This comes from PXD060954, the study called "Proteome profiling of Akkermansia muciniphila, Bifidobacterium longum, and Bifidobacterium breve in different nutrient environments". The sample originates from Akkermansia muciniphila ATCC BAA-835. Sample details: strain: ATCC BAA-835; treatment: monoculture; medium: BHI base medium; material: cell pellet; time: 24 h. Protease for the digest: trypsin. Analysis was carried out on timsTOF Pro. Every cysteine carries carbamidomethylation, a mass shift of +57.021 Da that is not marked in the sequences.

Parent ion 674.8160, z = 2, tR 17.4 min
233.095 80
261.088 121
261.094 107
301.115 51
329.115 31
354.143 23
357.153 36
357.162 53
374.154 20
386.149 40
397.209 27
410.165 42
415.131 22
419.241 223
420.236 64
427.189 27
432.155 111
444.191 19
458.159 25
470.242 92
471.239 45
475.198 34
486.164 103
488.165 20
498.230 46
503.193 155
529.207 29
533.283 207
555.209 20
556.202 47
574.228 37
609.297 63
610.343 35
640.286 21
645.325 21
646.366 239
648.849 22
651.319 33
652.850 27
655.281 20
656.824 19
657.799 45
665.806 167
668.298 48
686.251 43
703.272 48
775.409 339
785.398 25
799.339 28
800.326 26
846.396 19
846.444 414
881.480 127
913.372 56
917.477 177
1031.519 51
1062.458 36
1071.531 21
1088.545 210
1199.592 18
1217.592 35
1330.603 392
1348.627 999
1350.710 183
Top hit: MEGNAAELNPFR [0.95]
Theoretical neutral mass: 1347.6241 Da
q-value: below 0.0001
Protein match: YD repeat protein (Amuc_0036, B2UL94)
Organism: Akkermansia muciniphila
Precursor neutral mass: 1347.617 Da
Explained peaks: {"a2": 233.095, "b2": 261.088, "int(EGN)": 301.115, "b4-NH3": 415.131, "y3": 419.241, "b4": 432.155, "a5": 475.198, "b5-NH3": 486.164, "b5": 503.193, "y4": 533.283, "b6": 574.228, "y11²⁺": 609.297, "y5": 646.366, "p-H2O²⁺": 665.806, "b7-NH3": 686.251, "b7": 703.272, "y6": 775.409, "b8-NH3": 799.339, "y7": 846.444, "b9-NH3": 913.372, "y8": 917.477, "y9": 1031.519, "y10-NH3": 1071.531, "y10": 1088.545, "y11-H2O": 1199.592, "y11": 1217.592, "p": 1348.627}